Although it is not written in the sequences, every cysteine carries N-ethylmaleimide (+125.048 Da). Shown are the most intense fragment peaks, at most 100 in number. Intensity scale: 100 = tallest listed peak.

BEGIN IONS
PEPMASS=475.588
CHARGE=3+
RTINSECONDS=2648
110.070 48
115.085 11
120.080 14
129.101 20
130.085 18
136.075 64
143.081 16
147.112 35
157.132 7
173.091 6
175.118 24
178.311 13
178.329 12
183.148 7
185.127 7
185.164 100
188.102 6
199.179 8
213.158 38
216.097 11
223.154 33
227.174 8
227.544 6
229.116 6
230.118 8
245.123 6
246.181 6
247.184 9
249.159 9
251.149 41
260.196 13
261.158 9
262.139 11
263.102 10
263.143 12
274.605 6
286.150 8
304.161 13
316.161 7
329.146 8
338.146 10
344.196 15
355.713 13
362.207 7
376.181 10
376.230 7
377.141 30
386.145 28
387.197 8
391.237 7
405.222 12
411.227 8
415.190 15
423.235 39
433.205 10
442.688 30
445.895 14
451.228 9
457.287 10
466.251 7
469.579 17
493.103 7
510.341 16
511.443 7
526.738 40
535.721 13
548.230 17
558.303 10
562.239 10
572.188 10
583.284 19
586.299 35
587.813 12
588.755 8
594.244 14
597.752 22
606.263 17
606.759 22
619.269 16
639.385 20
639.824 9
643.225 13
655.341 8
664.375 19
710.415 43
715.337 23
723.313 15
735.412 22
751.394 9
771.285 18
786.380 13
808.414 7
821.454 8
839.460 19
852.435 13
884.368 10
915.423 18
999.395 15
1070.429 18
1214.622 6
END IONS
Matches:
1) HITAYEAEHLLK (99%)
Modifications: none
Matched intensity: 41%
Backbone bonds with an ion: 9 of 11
Neutral mass: 1423.742 Da
Cleavage: one end was not made by the enzyme
Order taken from the database: H1-I2, T3-A4
Interpreted peaks: 147.112 y(1); 260.196 y(2); 510.341 y(4); 639.385 y(5); 710.415 y(6); 355.713 y(6)(2+); 839.460 y(7); 587.813 y(10)(2+); 251.149 b(2); 423.235 b(4); 586.299 b(5); 715.337 b(6); 786.380 b(7); 915.423 b(8); 526.738 b(9)(2+); 583.284 b(10)(2+); 639.824 b(11)(2+); 129.101 y(1)-H2O; 130.085 y(1)-NH3; 821.454 y(7)-H2O; 411.227 y(7)-H2O(2+); 405.222 b(4)-H2O; 223.154 a(2); 558.303 a(5); 469.579 precursor-H2O(3+); 338.146 internal AEH; 451.228 internal AEHL; 110.070 immonium H; 136.075 immonium Y

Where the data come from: Organisms in this study: Yarrowia lipolytica and Rhodotorula toruloides. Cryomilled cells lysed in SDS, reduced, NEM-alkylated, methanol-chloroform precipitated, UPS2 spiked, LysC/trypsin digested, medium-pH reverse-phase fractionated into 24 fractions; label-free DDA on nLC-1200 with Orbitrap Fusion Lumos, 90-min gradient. Recorded for this sample: strain: IFO0880; material: cells; method: label-free data-dependent acquisition, Orbitrap Fusion Lumos. Digested with trypsin. The technique used to fragment the peptides was HCD.